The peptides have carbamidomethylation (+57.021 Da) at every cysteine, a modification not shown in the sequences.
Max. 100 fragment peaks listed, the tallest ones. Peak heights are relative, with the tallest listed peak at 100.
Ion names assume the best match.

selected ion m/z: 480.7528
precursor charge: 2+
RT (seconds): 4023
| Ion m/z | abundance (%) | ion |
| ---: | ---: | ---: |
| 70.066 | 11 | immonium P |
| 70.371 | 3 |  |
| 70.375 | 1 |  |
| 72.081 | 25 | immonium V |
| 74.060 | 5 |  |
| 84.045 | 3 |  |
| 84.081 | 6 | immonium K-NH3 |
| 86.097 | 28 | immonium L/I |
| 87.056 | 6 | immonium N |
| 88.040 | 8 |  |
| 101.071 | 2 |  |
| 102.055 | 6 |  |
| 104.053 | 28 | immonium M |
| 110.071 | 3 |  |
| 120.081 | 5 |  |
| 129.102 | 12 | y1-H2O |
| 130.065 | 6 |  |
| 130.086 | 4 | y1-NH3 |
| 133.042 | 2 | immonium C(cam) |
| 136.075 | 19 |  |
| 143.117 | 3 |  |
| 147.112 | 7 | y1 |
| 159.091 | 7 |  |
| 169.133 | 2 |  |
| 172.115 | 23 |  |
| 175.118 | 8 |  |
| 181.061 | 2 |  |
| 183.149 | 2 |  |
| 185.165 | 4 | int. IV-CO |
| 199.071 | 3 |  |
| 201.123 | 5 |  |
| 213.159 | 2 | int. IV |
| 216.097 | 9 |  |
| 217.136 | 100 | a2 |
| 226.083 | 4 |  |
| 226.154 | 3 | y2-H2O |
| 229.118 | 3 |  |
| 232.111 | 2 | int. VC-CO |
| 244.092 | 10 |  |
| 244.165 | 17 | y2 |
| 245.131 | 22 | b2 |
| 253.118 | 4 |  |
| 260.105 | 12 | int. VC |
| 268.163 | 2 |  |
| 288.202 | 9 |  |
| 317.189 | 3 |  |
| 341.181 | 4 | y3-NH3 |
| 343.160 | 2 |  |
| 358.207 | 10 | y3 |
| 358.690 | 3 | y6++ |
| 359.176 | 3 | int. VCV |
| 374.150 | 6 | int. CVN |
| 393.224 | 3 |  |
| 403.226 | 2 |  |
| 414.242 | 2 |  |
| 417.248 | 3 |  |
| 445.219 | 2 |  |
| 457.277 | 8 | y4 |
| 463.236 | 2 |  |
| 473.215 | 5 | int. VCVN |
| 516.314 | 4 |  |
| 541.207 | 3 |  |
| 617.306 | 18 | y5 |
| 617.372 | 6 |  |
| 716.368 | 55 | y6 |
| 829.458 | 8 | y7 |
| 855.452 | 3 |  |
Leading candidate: MIVCVNPK
How sure: 99%
Mods: only the fixed ones
Formula: C41H73N11O11S2
Monoisotopic mass: 959.4932 Da
Precursor mass error: -2.3 ppm
Backbone bonds with an ion: 7 of 7
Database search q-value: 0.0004
Species: Homo sapiens

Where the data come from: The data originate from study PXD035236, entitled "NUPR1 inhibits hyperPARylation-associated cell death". In terms of species, the sample is from Homo sapiens. Sample details: strain: MiaPaCa-2; material: cell lysate immunoprecipitate; genotype: Flag-NUPR1 overexpression; treatment: glucose starvation; time: 24 h; extract: anti-Flag immunoprecipitation. Digested with trypsin. Spectra were recorded on Q Exactive Plus using HCD fragmentation.